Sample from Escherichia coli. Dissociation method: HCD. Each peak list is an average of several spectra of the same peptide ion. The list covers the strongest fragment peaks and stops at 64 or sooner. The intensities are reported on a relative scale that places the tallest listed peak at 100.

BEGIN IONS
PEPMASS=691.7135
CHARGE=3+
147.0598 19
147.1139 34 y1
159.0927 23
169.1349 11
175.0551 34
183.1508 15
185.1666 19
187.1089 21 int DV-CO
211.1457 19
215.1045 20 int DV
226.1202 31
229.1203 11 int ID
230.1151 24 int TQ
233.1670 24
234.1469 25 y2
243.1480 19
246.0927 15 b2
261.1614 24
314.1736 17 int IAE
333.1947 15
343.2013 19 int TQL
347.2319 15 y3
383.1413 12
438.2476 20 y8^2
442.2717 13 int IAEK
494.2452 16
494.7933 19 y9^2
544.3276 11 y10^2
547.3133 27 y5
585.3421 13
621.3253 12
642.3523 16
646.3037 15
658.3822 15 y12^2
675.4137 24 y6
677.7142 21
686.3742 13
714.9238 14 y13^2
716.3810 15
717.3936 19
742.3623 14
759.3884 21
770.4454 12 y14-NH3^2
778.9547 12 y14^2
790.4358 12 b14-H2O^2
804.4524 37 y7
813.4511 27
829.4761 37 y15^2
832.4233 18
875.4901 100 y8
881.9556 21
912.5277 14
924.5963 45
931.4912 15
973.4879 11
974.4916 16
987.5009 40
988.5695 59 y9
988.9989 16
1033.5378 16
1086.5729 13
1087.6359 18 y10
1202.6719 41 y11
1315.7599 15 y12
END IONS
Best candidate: MNK(ac)TQLIDVIAEKAELSK (highly likely); (ac)-MNKTQLIDVIAEKAELSK (less likely)
Chemical formula: C90H157N23O30S
Theoretical neutral mass: 2072.1187 Da
Matched intensity: 50%
Cleavages seen: 15 of 17
Source protein: DNA-binding protein HU-alpha (hupA, P0ACF0)
Protein positions: 1-18
Protein's organism: Escherichia coli
Stretches of unproven order: M1-N2, A14-E15